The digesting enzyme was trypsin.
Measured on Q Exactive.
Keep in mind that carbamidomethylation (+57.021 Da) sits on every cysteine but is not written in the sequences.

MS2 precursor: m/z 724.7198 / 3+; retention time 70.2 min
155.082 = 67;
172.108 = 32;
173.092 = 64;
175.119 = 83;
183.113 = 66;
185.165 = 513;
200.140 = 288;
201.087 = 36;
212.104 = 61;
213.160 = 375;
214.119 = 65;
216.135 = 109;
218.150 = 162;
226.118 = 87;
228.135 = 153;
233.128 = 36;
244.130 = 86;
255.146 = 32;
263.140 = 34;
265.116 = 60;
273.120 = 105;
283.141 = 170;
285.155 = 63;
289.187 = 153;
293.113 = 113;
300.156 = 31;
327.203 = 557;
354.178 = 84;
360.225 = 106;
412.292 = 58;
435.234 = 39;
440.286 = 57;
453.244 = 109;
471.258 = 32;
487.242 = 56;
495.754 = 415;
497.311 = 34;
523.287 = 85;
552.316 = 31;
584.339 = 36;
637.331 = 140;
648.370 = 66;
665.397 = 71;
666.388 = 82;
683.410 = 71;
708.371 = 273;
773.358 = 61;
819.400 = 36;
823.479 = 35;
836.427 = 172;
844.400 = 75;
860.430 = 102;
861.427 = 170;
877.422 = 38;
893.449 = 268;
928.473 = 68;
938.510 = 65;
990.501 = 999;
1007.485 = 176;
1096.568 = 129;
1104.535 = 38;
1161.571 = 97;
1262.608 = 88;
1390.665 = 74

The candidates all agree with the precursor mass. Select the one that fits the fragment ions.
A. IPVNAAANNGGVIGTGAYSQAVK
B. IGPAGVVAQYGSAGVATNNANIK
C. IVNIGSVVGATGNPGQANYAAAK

C
Match counts for b and y ions: 0 for A, 1 for B and 20 for C.

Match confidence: 99%
Peak annotations: internal PG 155.08 | internal AT 173.09 | a2 185.17 | y2-H2O 200.14 | internal NP 212.10 | b2 213.16 | internal VN 214.12 | y2 218.15 | internal GSV-H2O 226.12 | internal NI 228.14 | internal GSV 244.13 | internal TGN 273.12 | internal PGQ 283.14 | internal NIG 285.16 | y3 289.19 | b3 327.20 | internal PGQA 354.18 | y4 360.23 | a4 412.29 | b4 440.29 | y10-NH3 2+ 487.24 | y10 2+ 495.75 | b5 497.31 | y5 523.29 | b6 584.34 | y6 637.33 | b7-H2O 665.40 | b7-NH3 666.39 | b7 683.41 | y7 708.37 | y8-NH3 819.40 | y8 836.43 | y9 893.45 | y10 990.50 | y11 1104.54 | y12 1161.57 | y13 1262.61 | y15 1390.67